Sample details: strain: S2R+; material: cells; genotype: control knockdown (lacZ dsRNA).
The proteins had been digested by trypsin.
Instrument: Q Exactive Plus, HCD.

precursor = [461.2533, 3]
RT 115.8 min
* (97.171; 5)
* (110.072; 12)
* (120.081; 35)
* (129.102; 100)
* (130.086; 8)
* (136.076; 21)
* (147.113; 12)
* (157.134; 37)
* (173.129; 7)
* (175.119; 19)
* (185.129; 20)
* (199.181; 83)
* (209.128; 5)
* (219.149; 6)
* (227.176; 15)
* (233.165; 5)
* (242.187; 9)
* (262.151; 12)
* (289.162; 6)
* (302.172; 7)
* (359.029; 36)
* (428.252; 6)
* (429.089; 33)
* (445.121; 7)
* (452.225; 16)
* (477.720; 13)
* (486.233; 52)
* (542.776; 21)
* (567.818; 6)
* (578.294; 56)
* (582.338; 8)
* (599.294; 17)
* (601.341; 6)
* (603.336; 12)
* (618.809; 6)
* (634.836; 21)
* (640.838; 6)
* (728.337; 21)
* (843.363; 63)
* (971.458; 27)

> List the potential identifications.
IIALKDEFYNR
Confidence in the match: 99%
Alternative assignments: nothing close

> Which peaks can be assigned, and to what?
{"199.181": "a2", "843.363": "y6", "578.294": "y9(2+)", "486.233": "y7(2+)", "157.134": "internal IA-28", "120.081": "immonium F", "971.458": "y7", "728.337": "y5", "542.776": "y8(2+)", "136.076": "immonium Y", "634.836": "y10(2+)", "185.129": "internal IA", "175.119": "y1", "599.294": "y4", "452.225": "y3", "227.176": "b2", "477.720": "y7-17(2+)", "242.187": "internal LK", "289.162": "y2", "428.252": "internal ALKD"}

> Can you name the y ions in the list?
y1, y2, y3, y4, y5, y6, y7, y8, y9 and y10.

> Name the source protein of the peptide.
Serine/threonine-protein phosphatase 4 regulatory subunit 3 (flfl, Q9VFS5), residues 548 to 558.

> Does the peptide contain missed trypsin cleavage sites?
1, C-terminal to K5.

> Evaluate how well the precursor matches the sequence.
Taking 461.2540 as the calculated m/z, the error equals -1.5 ppm.